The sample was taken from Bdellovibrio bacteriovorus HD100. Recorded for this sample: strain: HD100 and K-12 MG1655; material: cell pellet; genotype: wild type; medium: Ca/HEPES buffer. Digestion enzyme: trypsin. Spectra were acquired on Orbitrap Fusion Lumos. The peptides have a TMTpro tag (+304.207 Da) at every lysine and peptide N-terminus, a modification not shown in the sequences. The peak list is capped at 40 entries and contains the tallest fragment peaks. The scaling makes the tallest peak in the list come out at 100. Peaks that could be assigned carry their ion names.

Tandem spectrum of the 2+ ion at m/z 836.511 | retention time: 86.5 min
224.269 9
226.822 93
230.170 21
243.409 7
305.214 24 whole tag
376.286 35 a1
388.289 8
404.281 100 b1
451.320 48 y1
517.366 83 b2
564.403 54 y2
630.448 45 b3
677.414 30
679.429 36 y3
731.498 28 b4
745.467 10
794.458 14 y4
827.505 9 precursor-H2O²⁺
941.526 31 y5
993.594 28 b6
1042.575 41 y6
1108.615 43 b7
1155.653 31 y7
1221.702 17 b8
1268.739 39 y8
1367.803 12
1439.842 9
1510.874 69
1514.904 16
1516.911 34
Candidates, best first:
1. VILTFDDLK: 0.99
Modifications: only the fixed ones
Molecular formula: C66[13C]14H132N12[15N]4O21
Bond coverage: 8 of 8
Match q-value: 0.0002
Source protein: FliG protein (fliG, Q6MIY0)
Protein positions: 471-479
Species: Bdellovibrio bacteriovorus
Measured neutral mass: 1671.007 Da
Order not fixed by the main ion series: none